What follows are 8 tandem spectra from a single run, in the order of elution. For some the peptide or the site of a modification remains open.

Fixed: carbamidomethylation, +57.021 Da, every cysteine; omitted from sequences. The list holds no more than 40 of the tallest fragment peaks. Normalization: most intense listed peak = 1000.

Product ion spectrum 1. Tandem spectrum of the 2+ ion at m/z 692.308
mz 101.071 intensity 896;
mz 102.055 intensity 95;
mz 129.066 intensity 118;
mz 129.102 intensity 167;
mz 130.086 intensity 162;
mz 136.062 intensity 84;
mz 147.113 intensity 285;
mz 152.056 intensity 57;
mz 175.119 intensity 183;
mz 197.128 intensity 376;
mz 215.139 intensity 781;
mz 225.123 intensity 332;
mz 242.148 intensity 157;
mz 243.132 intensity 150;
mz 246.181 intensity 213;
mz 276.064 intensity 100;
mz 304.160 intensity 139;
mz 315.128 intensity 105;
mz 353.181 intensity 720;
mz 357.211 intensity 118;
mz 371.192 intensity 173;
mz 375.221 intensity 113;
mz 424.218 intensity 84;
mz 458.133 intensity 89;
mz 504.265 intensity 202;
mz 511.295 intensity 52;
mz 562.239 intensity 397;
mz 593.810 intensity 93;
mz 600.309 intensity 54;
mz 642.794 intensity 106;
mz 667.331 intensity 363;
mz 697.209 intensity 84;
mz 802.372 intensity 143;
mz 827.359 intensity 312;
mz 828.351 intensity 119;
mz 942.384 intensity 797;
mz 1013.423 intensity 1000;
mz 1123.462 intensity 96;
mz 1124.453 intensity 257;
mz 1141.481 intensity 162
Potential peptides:
* ELQAN(deam)CYEEVK [0.99]
Modified residues: deamidation on N5
Identified fragments: 1013.423: y8; 101.071: immonium Q; 942.384: y7; 215.139: a2; 353.181: b3-H2O; 562.239: y9-H2O++; 667.331: y5; 225.123: b2-H2O; 827.359: y6; 147.113: y1; 1124.453: y9-NH3; 246.181: y2; 504.265: y4; 371.192: b3; 129.102: y1-H2O; 1141.481: y9; 130.086: y1-NH3; 242.148: LQ internal; 243.132: b2; 357.211: y3-H2O; 375.221: y3; 315.128: QAN(deam) internal; 276.064: N(deam)C internal; 1123.462: y9-H2O; 102.055: a1; 424.218: b4-H2O

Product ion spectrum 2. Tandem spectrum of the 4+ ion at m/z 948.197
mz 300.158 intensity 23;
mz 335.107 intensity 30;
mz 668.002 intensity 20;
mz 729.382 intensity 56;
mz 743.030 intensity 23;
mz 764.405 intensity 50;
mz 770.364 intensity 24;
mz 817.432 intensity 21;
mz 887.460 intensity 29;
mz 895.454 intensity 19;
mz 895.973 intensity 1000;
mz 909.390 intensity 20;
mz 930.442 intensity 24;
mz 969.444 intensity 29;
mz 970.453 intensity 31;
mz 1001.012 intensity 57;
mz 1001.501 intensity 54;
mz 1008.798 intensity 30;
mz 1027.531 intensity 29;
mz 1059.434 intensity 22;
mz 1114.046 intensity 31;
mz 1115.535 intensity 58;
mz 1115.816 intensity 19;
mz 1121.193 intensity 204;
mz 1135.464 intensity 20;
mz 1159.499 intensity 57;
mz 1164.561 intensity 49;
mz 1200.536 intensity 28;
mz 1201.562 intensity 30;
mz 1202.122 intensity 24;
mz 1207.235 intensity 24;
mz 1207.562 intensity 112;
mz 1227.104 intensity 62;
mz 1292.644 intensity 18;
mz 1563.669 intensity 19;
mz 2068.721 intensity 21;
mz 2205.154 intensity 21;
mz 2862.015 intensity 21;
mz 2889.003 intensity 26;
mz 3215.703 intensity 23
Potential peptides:
* GIEEPLEESSHEPEPEPESETKTEELKPQVEEK [0.60]
* another sequence or form [0.40]
Identified fragments: 1121.193: y29+++; 1227.104: y21++; 1001.012: y17++; 729.382: y6; 1114.046: y19++; 1207.235: y31+++; 300.158: b3; 743.030: y19+++; 1563.669: b14

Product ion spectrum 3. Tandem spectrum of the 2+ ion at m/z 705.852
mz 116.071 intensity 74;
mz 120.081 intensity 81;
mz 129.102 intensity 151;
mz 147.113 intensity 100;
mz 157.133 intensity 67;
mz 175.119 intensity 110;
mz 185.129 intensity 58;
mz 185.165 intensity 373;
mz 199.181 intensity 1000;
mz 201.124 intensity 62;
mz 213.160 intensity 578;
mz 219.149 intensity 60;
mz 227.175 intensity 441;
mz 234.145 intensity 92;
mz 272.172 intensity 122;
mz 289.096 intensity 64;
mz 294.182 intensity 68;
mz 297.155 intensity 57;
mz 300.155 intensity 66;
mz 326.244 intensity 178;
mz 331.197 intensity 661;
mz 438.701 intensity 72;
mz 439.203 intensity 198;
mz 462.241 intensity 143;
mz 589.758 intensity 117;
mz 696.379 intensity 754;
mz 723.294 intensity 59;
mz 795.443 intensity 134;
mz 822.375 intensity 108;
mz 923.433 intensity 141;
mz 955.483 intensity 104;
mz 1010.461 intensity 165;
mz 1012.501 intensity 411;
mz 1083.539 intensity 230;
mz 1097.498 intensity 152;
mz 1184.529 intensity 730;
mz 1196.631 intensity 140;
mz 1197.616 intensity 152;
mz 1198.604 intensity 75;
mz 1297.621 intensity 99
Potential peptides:
* ILSSSTSCLMPSK [0.99]
Modified residues: only the fixed ones
Identified fragments: 199.181: a2; 1184.529: y11; 331.197: y3; 227.175: b2; 1010.461: y9; 1097.498: y10; 129.102: y1-H2O; 462.241: y4; 923.433: y8; 147.113: y1; 1297.621: y12; 234.145: y2; 201.124: LS internal
Probably co-isolated: IVLAGCVPQAQPR (2+), giving 175.119: y1; 213.160: b2; 272.172: y2; 326.244: b3; 696.379: y6; 795.443: y7; 955.483: y8; 1012.501: y9; 1083.539: y10

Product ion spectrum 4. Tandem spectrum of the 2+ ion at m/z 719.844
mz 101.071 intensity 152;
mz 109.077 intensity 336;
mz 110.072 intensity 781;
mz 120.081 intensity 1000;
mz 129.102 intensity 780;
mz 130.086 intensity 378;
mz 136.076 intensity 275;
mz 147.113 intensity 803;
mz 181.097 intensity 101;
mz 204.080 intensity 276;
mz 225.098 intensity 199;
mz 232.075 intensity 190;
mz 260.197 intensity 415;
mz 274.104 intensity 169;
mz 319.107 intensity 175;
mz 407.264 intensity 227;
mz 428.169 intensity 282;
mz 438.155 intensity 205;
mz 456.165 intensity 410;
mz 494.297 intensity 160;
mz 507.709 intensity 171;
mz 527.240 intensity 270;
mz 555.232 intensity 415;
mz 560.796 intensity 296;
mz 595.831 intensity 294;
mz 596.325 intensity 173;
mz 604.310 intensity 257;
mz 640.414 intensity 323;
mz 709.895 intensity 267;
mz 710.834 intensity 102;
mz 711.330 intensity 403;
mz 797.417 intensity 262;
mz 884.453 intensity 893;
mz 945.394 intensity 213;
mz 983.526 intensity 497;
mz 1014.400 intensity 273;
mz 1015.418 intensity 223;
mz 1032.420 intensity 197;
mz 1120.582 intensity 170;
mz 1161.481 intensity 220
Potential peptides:
* CASHVSTMASFLK [0.99]
Modified residues: only the fixed ones
Identified fragments: 120.081: immonium F; 884.453: y8; 147.113: y1; 110.072: immonium H; 129.102: y1-H2O; 983.526: y9; 260.197: y2; 555.232: b5; 456.165: b4; 711.330: prec-NH3++; 130.086: y1-NH3; 560.796: y10++; 428.169: a4; 204.080: a2; 527.240: a5; 797.417: y7; 604.310: y11++; 407.264: y3; 1161.481: b11-H2O; 945.394: b9; 438.155: b4-H2O; 225.098: SH internal; 1032.420: b10; 232.075: b2; 319.107: b3; 507.709: b10-H2O++; 1120.582: y10; 494.297: y4; 710.834: prec-H2O++

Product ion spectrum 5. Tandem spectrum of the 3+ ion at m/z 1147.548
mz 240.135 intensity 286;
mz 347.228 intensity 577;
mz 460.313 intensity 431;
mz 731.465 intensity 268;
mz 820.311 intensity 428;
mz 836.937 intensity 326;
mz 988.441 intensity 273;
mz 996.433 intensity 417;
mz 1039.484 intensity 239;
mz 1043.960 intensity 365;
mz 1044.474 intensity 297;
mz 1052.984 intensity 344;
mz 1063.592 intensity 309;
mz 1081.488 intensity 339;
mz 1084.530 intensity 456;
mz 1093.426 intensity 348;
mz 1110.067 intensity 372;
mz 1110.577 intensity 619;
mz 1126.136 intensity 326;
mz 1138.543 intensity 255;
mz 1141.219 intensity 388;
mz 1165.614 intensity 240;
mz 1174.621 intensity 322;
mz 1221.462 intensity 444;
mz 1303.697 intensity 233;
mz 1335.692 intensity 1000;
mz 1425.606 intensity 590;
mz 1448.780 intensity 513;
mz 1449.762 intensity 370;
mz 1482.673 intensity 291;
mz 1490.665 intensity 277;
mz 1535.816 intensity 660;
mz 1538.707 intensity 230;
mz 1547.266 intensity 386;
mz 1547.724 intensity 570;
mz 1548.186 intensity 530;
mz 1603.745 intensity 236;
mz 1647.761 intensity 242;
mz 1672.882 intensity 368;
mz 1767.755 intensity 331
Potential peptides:
* KEAESCDCLQGFQLTHSLGGGTGSGMGTLLLSK selected as M+1 [0.90]
Modified residues: only the fixed ones
Identified fragments: 1335.692: y15; 1535.816: y17; 1110.577: y23++ iso1; 1425.606: b28-NH3++; 347.228: y3; 1547.724: y30-NH3++; 1448.780: y16; 460.313: y4; 820.311: b7; 996.433: b17++; 1141.219: prec-H2O+++; 1110.067: y23++; 1672.882: y18; 1043.960: b18-H2O++; 1093.426: b9; 1052.984: b18++; 1081.488: b19++; 1767.755: b15; 836.937: y18++; 1063.592: y11; 1044.474: b18-NH3++; 240.135: b2-H2O; 1490.665: b29++; 731.465: y7; 1647.761: y32-NH3++; 1603.745: b31++; 1538.707: b30-NH3++

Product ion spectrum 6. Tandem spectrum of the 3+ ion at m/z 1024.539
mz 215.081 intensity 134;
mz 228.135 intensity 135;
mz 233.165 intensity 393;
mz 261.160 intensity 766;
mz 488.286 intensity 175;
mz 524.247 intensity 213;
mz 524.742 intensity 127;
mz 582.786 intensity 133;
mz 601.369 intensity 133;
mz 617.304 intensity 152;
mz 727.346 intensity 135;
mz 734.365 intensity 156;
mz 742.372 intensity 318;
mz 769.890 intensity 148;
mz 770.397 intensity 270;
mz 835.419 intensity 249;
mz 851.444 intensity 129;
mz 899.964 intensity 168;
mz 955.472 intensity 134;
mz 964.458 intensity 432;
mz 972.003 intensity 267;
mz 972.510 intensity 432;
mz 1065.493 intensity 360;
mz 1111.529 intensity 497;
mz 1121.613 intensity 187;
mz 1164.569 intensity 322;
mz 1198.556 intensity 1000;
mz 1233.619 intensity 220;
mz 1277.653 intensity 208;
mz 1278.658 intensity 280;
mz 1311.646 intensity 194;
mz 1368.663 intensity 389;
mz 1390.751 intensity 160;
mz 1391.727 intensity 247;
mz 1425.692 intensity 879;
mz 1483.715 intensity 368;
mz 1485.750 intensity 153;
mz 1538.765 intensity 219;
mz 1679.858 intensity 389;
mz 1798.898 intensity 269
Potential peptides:
* (carb)-KREKEQFRKLFIGGLSFETTEESLR [0.90]
Modified residues: carbamylation on the N-terminus
Identified fragments: 1198.556: y10; 1425.692: y13; 1111.529: y9; 964.458: y8; 1368.663: y12; 770.397: y14++ iso1; 1798.898: y16; 835.419: y7; 1538.765: y14; 1311.646: y11; 899.964: y16++; 734.365: y6; 769.890: y14++; 228.135: IGG internal

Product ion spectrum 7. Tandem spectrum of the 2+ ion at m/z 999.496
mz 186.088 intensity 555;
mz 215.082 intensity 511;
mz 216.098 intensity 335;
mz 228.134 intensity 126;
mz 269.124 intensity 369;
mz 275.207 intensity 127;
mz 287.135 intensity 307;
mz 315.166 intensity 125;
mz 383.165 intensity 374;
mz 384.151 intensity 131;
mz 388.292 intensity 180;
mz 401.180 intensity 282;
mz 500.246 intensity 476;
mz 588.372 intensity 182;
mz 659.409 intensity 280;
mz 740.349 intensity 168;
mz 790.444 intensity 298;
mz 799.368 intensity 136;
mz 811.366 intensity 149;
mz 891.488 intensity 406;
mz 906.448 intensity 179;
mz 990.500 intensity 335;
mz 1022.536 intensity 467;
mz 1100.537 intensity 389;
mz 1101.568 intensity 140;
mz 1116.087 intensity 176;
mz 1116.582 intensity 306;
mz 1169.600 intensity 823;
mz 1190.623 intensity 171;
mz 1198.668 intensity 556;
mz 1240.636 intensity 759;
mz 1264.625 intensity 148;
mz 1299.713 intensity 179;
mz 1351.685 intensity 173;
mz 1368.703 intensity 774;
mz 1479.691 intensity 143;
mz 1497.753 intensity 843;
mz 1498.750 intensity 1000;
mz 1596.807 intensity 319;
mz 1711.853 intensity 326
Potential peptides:
* NATNVEQAFMTMAAEIKK selected as M+1 [0.90]
Modified residues: none
Identified fragments: 1498.750: y13 iso1; 1497.753: y13; 1169.600: y10; 1368.703: y12; 1240.636: y11; 186.088: b2; 500.246: b5; 1022.536: y9; 891.488: y8; 383.165: b4-H2O; 269.124: b3-H2O; 216.098: TN internal; 990.500: prec-NH3++; 1596.807: y14; 287.135: b3; 790.444: y7; 401.180: b4; 659.409: y6; 588.372: y5; 388.292: y3; 906.448: y16++; 1351.685: y12-NH3; 811.366: b8-NH3; 384.151: b4-NH3; 275.207: y2; 315.166: TNV internal

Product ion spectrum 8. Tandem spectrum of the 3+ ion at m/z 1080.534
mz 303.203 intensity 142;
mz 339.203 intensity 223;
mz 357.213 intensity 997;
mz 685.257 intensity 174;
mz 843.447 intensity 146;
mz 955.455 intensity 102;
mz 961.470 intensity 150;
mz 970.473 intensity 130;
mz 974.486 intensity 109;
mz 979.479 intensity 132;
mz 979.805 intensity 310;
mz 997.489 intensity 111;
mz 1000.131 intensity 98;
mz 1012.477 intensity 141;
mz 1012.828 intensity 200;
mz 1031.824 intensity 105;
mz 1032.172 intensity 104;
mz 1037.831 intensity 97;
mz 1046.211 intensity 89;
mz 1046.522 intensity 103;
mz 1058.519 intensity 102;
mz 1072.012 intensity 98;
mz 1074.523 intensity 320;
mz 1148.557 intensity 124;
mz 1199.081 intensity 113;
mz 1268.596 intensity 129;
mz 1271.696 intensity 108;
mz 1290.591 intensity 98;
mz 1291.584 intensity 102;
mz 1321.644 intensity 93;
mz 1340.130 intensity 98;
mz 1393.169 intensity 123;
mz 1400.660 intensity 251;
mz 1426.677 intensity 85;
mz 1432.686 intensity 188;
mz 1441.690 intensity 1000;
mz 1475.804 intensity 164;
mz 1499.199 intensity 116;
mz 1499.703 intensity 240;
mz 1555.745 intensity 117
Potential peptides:
* KLDPGSEETQTLVREYFSWEGAFQHVGK selected as M+1 [0.90]
Modified residues: none
Identified fragments: 1441.690: y25++; 357.213: b3; 1074.523: prec-NH3+++; 1499.703: y26++ iso1; 339.203: b3-H2O; 1432.686: y25-H2O++; 961.470: y16-H2O++; 843.447: y8; 303.203: y3; 970.473: y16++; 1393.169: y24++; 1555.745: y13; 1499.199: y26++; 997.489: b17++; 955.455: y9-NH3

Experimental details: Organism: Homo sapiens. Conditions of this sample: run type: fraction series; strain: Hep3B; material: cells; health: hepatocellular carcinoma; method: Q Exactive, data-dependent LC-MS/MS; fraction: fraction 13. Which fragmentation method? HCD.